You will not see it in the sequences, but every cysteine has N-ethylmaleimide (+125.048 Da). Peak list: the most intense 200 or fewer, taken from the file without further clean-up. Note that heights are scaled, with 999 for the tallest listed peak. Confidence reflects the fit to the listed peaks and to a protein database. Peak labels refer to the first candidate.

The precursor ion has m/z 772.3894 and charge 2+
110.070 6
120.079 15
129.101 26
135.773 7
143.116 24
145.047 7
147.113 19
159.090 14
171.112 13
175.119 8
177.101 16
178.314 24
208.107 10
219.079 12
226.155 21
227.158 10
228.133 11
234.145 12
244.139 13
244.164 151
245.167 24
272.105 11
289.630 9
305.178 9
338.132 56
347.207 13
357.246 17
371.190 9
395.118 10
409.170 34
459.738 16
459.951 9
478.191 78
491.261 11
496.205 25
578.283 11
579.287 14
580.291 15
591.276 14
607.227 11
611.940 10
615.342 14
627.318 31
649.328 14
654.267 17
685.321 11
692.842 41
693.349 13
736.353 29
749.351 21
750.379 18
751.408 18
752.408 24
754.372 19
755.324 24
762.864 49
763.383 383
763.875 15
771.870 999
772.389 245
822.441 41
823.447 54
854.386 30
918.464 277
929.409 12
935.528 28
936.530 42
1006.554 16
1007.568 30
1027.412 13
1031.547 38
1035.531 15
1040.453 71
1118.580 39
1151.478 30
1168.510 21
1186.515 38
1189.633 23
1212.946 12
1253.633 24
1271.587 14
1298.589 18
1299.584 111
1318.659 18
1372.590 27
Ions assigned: y1 +K = 147.11, y2 +S = 234.15, y3 +A = 305.18, y4 +W = 491.26, y5 +S = 578.28, y6 +A = 649.33, y7 +T = 750.38, y9 +PA = 918.46, y9 2+ = 459.74, y10 +L = 1031.55, y11 +S = 1118.58, y12 +A = 1189.63, y13 +E = 1318.66, y1-H2O = 129.10, b2-H2O = 208.11, b3-NH3 = 338.13, b4-NH3 = 409.17, b5-NH3 = 496.21, precursor-H2O 2+ = 763.38, precursor 2+ = 772.39, Imm-W = 159.09
Proposed peptide: QPEASLPATASWASK (almost certain)
Mods: none
Elemental formula: C68H106N18O23
Calculated mass: 1542.7678 Da
Mass error: -2.3 ppm
Share of listed intensity explained: 34%
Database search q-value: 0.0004

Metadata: Species listed for the study: Yarrowia lipolytica and Rhodotorula toruloides. Experimental condition: strain: IFO0880; material: cells; method: label-free data-dependent acquisition, Orbitrap Fusion Lumos. Protein cleavage by trypsin. Fragmented by HCD.